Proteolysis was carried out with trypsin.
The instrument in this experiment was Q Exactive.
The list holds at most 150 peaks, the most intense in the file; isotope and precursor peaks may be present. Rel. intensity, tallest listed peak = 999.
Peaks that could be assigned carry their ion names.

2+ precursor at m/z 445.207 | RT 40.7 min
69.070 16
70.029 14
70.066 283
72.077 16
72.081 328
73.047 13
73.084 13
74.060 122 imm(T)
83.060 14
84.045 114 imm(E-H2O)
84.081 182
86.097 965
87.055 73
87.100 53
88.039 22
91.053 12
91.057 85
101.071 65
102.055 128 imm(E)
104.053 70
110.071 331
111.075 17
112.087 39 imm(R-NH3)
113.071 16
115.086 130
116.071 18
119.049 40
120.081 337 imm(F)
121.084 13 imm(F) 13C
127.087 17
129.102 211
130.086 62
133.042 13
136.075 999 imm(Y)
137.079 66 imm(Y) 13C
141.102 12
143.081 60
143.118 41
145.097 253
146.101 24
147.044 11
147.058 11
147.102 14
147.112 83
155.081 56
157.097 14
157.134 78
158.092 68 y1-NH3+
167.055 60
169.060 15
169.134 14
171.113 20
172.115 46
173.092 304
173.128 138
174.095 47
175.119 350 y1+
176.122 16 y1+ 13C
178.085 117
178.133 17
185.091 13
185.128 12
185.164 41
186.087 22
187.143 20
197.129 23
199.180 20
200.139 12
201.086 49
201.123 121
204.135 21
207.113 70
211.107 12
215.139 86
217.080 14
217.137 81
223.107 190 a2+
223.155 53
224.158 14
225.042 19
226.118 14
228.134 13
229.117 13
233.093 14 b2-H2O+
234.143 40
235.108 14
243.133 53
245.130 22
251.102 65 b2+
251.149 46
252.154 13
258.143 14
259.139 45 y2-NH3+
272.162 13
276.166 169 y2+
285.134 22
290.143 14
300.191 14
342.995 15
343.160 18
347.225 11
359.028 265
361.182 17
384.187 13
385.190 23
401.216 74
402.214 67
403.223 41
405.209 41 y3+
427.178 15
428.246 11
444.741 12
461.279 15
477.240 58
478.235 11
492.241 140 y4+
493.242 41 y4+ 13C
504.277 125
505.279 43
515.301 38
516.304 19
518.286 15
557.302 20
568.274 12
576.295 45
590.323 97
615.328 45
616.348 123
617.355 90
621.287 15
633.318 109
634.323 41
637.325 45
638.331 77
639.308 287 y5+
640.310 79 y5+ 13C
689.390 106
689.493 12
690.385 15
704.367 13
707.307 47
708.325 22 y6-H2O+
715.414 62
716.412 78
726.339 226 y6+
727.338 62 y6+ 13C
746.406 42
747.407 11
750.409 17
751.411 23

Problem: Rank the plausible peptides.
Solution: YSFSETR 99%